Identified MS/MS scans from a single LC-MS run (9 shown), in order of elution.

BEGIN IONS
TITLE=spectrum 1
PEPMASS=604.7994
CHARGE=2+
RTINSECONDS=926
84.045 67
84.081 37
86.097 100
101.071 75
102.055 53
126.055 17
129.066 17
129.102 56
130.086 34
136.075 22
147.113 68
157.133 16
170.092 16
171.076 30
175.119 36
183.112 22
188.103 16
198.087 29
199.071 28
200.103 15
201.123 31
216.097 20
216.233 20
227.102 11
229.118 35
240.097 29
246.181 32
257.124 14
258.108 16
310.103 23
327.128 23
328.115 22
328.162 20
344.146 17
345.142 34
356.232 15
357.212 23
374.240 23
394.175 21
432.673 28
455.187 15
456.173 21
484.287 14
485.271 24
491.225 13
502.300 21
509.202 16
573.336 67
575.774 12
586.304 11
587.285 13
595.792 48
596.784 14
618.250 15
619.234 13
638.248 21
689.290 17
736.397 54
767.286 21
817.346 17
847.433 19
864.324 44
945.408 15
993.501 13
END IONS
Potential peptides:
* QSEQYAQQVK - 0.99
What each peak is:
| m/z | ion |
|---|---|
| 147.11 | y1+ |
| 246.18 | y2+ |
| 374.24 | y3+ |
| 502.30 | y4+ |
| 573.34 | y5+ |
| 736.40 | y6+ |
| 993.50 | y8+ |
| 216.10 | b2+ |
| 345.14 | b3+ |
| 129.10 | y1-H2O+ |
| 130.09 | y1-NH3+ |
| 356.23 | y3-H2O+ |
| 357.21 | y3-NH3+ |
| 484.29 | y4-H2O+ |
| 485.27 | y4-NH3+ |
| 847.43 | y7-NH3+ |
| 198.09 | b2-H2O+ |
| 199.07 | b2-NH3+ |
| 327.13 | b3-H2O+ |
| 328.12 | b3-NH3+ |
| 455.19 | b4-H2O+ |
| 456.17 | b4-NH3+ |
| 618.25 | b5-H2O+ |
| 619.23 | b5-NH3+ |
| 689.29 | b6-H2O+ |
| 817.35 | b7-H2O+ |
| 945.41 | b8-H2O+ |
| 101.07 | a1+ |
| 188.10 | a2+ |
| 595.79 | parent-H2O++ |
| 200.10 | int AQ |
| 240.10 | int EQ-H2O |
| 257.12 | int QQ |
| 258.11 | int EQ |
| 328.16 | int AQQ |
| 491.23 | int QYAQ |
| 84.05 | immonium E-H2O |
| 84.08 | immonium K-NH3 |
| 102.06 | immonium E |
| 136.08 | immonium Y |
Further peaks fit a co-eluting peptide: LDDPEEDC(cam)SK (2+, m/z 604.24): b2+ 229.12, b3+ 344.15, y3+ 394.18, y4+ 509.20, y5+ 638.25, y6+ 767.29

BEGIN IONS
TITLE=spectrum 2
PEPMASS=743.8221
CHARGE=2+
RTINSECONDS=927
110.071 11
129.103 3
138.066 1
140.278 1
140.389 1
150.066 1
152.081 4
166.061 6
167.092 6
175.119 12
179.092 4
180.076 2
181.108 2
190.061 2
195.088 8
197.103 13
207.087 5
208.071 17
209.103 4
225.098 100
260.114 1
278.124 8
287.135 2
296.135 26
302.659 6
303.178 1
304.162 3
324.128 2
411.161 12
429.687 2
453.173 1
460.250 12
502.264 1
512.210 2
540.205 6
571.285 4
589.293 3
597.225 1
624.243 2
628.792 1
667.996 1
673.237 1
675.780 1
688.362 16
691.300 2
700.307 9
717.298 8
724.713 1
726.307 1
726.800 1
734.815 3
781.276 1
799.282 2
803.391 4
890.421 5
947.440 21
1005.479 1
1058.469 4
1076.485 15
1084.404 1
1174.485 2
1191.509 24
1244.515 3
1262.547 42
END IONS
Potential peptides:
* SHADEGSDVEGVER - 0.99
What each peak is:
| m/z | ion |
|---|---|
| 175.12 | y1+ |
| 304.16 | y2+ |
| 460.25 | y4+ |
| 589.29 | y5+ |
| 688.36 | y6+ |
| 803.39 | y7+ |
| 890.42 | y8+ |
| 947.44 | y9+ |
| 1076.49 | y10+ |
| 1191.51 | y11+ |
| 1262.55 | y12+ |
| 700.31 | y13++ |
| 225.10 | b2+ |
| 296.14 | b3+ |
| 411.16 | b4+ |
| 540.21 | b5+ |
| 597.23 | b6+ |
| 799.28 | b8+ |
| 287.14 | y2-NH3+ |
| 571.29 | y5-H2O+ |
| 1058.47 | y10-H2O+ |
| 1174.49 | y11-NH3+ |
| 691.30 | y13-H2O++ |
| 207.09 | b2-H2O+ |
| 278.12 | b3-H2O+ |
| 781.28 | b8-H2O+ |
| 197.10 | a2+ |
| 512.21 | a5+ |
| 734.82 | parent-H2O++ |
| 181.11 | int HA-CO |
| 209.10 | int HA |
| 324.13 | int HAD |
| 453.17 | int HADE |
| 110.07 | immonium H |

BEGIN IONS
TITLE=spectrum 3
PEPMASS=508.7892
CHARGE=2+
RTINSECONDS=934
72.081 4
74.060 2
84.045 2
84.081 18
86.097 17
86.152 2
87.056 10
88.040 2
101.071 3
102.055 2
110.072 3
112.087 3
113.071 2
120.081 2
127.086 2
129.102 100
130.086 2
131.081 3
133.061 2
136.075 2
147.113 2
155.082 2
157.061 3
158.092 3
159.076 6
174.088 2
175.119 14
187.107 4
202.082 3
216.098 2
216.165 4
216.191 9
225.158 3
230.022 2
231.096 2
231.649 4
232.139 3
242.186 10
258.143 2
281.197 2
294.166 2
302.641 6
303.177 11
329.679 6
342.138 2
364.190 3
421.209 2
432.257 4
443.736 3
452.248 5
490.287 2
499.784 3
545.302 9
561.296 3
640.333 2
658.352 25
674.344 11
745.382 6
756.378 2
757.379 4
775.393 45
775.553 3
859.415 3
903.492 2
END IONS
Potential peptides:
* LKTELEQR - 0.99
What each peak is:
| m/z | ion |
|---|---|
| 175.12 | y1+ |
| 303.18 | y2+ |
| 545.30 | y4+ |
| 674.34 | y5+ |
| 775.39 | y6+ |
| 903.49 | y7+ |
| 452.25 | y7++ |
| 242.19 | b2+ |
| 158.09 | y1-NH3+ |
| 757.38 | y6-H2O+ |
| 443.74 | y7-NH3++ |
| 225.16 | b2-NH3+ |
| 499.78 | parent-H2O++ |
| 74.06 | immonium T |
| 84.05 | immonium E-H2O |
| 84.08 | immonium K-NH3 |
| 86.10 | immonium L/I |
| 101.07 | immonium Q |
| 102.06 | immonium E |
| 112.09 | immonium R-NH3 |
Further peaks fit a co-eluting peptide: ASNSPESIGR (2+, m/z 509.25): b2+ 159.08, y2+ 232.14, y4+ 432.26, y5+ 561.30, y6+ 658.35, y7+ 745.38

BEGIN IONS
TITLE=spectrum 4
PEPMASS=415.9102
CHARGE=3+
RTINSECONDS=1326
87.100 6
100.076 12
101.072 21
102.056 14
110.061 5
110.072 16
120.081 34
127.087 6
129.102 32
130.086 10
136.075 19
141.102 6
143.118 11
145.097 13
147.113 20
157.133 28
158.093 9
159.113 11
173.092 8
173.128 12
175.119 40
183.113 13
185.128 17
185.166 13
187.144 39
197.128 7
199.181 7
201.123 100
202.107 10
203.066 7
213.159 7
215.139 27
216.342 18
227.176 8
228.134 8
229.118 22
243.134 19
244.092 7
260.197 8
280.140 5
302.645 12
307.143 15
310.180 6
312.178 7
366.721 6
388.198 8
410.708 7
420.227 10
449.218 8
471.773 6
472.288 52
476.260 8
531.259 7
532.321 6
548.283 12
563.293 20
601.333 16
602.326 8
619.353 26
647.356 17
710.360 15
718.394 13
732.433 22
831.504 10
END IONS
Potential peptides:
* ATLEVLSQTKR - 0.99
What each peak is:
| m/z | ion |
|---|---|
| 175.12 | y1+ |
| 532.32 | y4+ |
| 619.35 | y5+ |
| 310.18 | y5++ |
| 732.43 | y6+ |
| 366.72 | y6++ |
| 831.50 | y7+ |
| 173.09 | b2+ |
| 158.09 | y1-NH3+ |
| 602.33 | y5-NH3+ |
| 471.77 | y8-H2O++ |
| 145.10 | a2+ |
| 101.07 | immonium Q |
| 102.06 | immonium E |

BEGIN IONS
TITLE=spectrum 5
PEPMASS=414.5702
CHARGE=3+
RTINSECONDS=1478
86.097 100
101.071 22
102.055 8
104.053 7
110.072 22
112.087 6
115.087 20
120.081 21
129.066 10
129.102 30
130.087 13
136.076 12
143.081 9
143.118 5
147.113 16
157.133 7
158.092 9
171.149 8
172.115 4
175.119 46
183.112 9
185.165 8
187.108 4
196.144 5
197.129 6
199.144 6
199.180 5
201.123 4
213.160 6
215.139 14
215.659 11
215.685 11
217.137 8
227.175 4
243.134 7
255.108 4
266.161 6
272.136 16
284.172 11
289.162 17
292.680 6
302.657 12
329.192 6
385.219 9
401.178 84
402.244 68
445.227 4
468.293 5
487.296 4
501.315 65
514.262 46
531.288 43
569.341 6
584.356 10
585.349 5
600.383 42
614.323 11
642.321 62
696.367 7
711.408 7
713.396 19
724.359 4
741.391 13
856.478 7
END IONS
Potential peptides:
* REDLQVVLNR - 0.99
What each peak is:
| m/z | ion |
|---|---|
| 175.12 | y1+ |
| 289.16 | y2+ |
| 402.24 | y3+ |
| 501.32 | y4+ |
| 600.38 | y5+ |
| 401.18 | b3+ |
| 514.26 | b4+ |
| 642.32 | b5+ |
| 741.39 | b6+ |
| 158.09 | y1-NH3+ |
| 272.14 | y2-NH3+ |
| 385.22 | y3-NH3+ |
| 724.36 | b6-NH3+ |
| 614.32 | a5+ |
| 713.40 | a6+ |
| 171.15 | int VV-CO |
| 185.17 | int VL-CO |
| 199.14 | int VV |
| 213.16 | int VL |
| 86.10 | immonium L/I |
| 101.07 | immonium Q |
| 102.06 | immonium E |
| 112.09 | immonium R-NH3 |

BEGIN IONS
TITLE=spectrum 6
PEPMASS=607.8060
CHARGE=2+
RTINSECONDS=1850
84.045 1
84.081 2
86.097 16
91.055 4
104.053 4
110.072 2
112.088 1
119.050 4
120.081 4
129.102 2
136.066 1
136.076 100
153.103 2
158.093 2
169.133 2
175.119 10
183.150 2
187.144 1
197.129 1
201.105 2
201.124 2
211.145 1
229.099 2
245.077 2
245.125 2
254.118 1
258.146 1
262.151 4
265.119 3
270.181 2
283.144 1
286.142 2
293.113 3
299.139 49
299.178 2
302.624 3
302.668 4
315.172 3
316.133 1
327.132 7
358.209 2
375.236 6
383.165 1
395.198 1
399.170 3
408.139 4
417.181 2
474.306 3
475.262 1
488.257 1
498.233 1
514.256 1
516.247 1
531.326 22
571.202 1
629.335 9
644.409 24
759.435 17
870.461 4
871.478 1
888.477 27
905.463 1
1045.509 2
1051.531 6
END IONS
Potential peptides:
* YYEDLGVLSR - 0.99
What each peak is:
| m/z | ion |
|---|---|
| 175.12 | y1+ |
| 262.15 | y2+ |
| 375.24 | y3+ |
| 474.31 | y4+ |
| 531.33 | y5+ |
| 644.41 | y6+ |
| 759.44 | y7+ |
| 888.48 | y8+ |
| 1051.53 | y9+ |
| 327.13 | b2+ |
| 571.20 | b4+ |
| 158.09 | y1-NH3+ |
| 245.13 | y2-NH3+ |
| 358.21 | y3-NH3+ |
| 870.46 | y8-H2O+ |
| 299.14 | a2+ |
| 201.12 | int LS |
| 245.08 | int ED |
| 265.12 | int YE-CO |
| 270.18 | int LGV |
| 286.14 | int DLG |
| 293.11 | int YE |
| 408.14 | int YED |
| 84.05 | immonium E-H2O |
| 86.10 | immonium L/I |
| 112.09 | immonium R-NH3 |
| 136.08 | immonium Y |

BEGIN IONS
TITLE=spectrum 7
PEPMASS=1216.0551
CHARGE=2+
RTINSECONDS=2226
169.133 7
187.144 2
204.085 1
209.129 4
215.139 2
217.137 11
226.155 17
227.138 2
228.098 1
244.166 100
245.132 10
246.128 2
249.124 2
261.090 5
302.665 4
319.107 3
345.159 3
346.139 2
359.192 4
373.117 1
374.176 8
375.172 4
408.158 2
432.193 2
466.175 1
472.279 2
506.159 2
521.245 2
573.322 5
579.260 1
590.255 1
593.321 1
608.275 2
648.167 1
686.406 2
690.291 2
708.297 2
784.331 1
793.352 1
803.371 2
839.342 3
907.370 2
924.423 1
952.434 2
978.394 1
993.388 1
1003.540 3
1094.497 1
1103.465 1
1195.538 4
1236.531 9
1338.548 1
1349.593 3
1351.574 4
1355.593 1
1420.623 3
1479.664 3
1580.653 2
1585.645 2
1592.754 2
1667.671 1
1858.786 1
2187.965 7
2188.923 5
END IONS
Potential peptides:
* LMEFSC(cam)ALKDC(cam)ETC(cam)ITLDPK - 0.99
What each peak is:
| m/z | ion |
|---|---|
| 244.17 | y2+ |
| 359.19 | y3+ |
| 472.28 | y4+ |
| 573.32 | y5+ |
| 686.41 | y6+ |
| 1351.57 | y11+ |
| 1479.66 | y12+ |
| 1592.75 | y13+ |
| 245.13 | b2+ |
| 374.18 | b3+ |
| 521.25 | b4+ |
| 608.28 | b5+ |
| 839.34 | b7+ |
| 952.43 | b8+ |
| 1195.54 | b10+ |
| 1355.59 | b11+ |
| 1585.65 | b13+ |
| 793.35 | b13++ |
| 1858.79 | b15+ |
| 2187.97 | b18+ |
| 1094.50 | b18++ |
| 226.16 | y2-H2O+ |
| 227.14 | y2-NH3+ |
| 590.26 | b5-H2O+ |
| 1338.55 | b11-NH3+ |
| 784.33 | b13-H2O++ |
| 217.14 | a2+ |
| 187.14 | int IT-CO |
| 215.14 | int IT |
| 261.09 | int ME |
| 319.11 | int SC(cam)A |
| 345.16 | int C(cam)AL |
| 375.17 | int TC(cam)I |
| 408.16 | int MEF |
| 432.19 | int SC(cam)AL |
| 466.18 | int FSC(cam)A |
| 506.16 | int DC(cam)ET |

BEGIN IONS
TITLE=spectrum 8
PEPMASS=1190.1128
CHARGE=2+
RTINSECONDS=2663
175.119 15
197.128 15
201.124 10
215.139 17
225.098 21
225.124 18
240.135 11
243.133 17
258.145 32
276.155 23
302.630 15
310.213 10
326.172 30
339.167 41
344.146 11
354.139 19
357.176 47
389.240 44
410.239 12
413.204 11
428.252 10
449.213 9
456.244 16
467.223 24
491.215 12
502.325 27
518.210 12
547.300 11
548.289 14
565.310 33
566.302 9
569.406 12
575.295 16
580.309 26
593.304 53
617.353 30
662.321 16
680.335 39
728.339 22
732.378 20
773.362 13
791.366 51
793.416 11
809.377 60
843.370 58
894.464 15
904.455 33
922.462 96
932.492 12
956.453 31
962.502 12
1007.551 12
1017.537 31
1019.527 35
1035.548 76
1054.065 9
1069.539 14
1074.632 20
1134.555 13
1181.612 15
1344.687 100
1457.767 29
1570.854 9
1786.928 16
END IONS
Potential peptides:
* ELNVHSEILPLDSSLDDILEK - 0.99
What each peak is:
| m/z | ion |
|---|---|
| 276.16 | y2+ |
| 389.24 | y3+ |
| 502.33 | y4+ |
| 617.35 | y5+ |
| 732.38 | y6+ |
| 932.49 | y8+ |
| 1019.53 | y9+ |
| 1134.56 | y10+ |
| 1344.69 | y12+ |
| 1457.77 | y13+ |
| 1570.85 | y14+ |
| 1786.93 | y16+ |
| 962.50 | y17++ |
| 243.13 | b2+ |
| 357.18 | b3+ |
| 456.24 | b4+ |
| 593.30 | b5+ |
| 680.34 | b6+ |
| 809.38 | b7+ |
| 922.46 | b8+ |
| 1035.55 | b9+ |
| 258.15 | y2-H2O+ |
| 225.12 | b2-H2O+ |
| 339.17 | b3-H2O+ |
| 575.30 | b5-H2O+ |
| 662.32 | b6-H2O+ |
| 791.37 | b7-H2O+ |
| 904.46 | b8-H2O+ |
| 1017.54 | b9-H2O+ |
| 215.14 | a2+ |
| 428.25 | a4+ |
| 565.31 | a5+ |
| 894.46 | a8+ |
| 1007.55 | a9+ |
| 1181.61 | parent-NH3++ |
| 201.12 | int SL |
| 225.10 | int HS |
| 326.17 | int PLD |
| 344.15 | int LDD |
| 354.14 | int HSE |
| 413.20 | int PLDS |
| 467.22 | int HSEI |

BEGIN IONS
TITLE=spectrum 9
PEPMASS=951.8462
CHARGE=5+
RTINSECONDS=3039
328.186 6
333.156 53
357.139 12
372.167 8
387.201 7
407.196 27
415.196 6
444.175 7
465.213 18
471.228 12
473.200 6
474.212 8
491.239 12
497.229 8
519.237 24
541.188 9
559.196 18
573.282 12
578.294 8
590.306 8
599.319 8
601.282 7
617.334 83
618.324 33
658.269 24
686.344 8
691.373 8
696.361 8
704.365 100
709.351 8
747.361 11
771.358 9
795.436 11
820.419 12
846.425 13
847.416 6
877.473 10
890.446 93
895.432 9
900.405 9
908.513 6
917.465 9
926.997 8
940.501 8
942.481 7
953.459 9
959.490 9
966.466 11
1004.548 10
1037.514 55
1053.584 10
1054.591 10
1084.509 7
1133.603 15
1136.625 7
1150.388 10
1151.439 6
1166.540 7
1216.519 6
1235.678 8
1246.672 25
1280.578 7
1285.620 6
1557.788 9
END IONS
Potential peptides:
* FGQWVEVLVDDRLPVVAGTNEMIFMHSDEC(cam)NEFWSPLMEK - 0.90
What each peak is:
| m/z | ion |
|---|---|
| 407.20 | y3+ |
| 617.33 | y5+ |
| 704.37 | y6+ |
| 890.45 | y7+ |
| 1037.51 | y8+ |
| 1166.54 | y9+ |
| 1280.58 | y10+ |
| 333.16 | b3+ |
| 519.24 | b4+ |
| 846.43 | b7+ |
| 959.49 | b8+ |
| 1557.79 | b13+ |
| 877.47 | b15++ |
| 927.00 | b16++ |
| 599.32 | y5-H2O+ |
| 686.34 | y6-H2O+ |
| 601.28 | b5-NH3+ |
| 942.48 | b8-NH3+ |
| 491.24 | a4+ |
| 328.19 | int VEV |
| 372.17 | int GQW |
| 415.20 | int WVE |
| 471.23 | int PLME |

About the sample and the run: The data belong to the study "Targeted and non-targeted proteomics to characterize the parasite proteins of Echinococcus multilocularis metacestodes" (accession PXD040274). This one is from Echinococcus multilocularis. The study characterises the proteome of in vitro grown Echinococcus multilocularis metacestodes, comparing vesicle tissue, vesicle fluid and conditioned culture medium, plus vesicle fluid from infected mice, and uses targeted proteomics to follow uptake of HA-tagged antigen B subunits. Vesicle tissue lysed in 8 M urea, reduced, alkylated, short SDS-PAGE, lane cut into five slices, in-gel trypsin digestion; nanoLC C18 40-min gradient on Q Exactive, data-dependent top-10 label-free acquisition. The sample: material: metacestode vesicle tissue; method: nanoLC C18, Q Exactive, data-dependent label-free. The proteins had been digested by trypsin. Fragmented by HCD.